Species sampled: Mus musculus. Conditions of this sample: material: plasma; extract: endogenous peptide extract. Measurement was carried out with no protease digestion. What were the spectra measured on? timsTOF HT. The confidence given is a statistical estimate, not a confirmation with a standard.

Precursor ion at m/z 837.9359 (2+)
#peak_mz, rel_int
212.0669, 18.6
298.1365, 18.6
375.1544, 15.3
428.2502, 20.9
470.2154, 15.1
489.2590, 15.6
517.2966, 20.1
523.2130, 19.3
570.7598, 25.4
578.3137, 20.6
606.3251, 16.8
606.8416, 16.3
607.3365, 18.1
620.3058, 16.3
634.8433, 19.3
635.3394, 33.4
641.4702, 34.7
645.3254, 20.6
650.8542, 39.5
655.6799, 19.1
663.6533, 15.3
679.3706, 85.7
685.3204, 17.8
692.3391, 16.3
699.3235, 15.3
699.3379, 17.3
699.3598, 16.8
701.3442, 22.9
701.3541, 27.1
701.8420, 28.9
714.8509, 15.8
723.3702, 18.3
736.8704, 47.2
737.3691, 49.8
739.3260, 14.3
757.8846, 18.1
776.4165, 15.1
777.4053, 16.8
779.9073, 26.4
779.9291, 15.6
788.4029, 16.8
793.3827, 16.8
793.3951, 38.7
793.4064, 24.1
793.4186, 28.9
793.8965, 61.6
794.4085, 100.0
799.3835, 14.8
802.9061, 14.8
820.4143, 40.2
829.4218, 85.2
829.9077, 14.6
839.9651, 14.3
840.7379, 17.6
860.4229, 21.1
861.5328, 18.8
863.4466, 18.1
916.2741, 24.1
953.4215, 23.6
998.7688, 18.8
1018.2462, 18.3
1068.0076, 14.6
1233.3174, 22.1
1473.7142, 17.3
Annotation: 517.2966 -> y5 | 620.3058 -> y6 | 776.4165 -> y7 | 650.8542 -> y12²⁺ | 679.3706 -> y13²⁺ | 794.4085 -> y15²⁺ | 375.1544 -> b4 | 699.3379 -> b7 | 701.3442 -> b13²⁺ | 736.8704 -> b14²⁺ | 793.4064 -> b15²⁺ | 860.4229 -> y8-NH3 | 692.3391 -> b13-H2O²⁺ | 829.4218 -> precursor-NH3²⁺ | 428.2502 -> int NLVT | 489.2590 -> int TRCK | 701.8420 -> b13²⁺+i | 737.3691 -> b14²⁺+i
Proposed peptide: STEGPNLVTRCKDALA (0.90)
Elemental formula: C69H119N21O25S
Calculated mass: 1673.8407 Da
Error: +9.9 ppm
Explained intensity: 40%
Bonds covered: 10 of 15
Protein: Albumin (Alb, P07724)
Location: 593-608
Organism: Mus musculus
Stretches of unproven order: T2-E3, P5-L7, V8-T9, K12-D13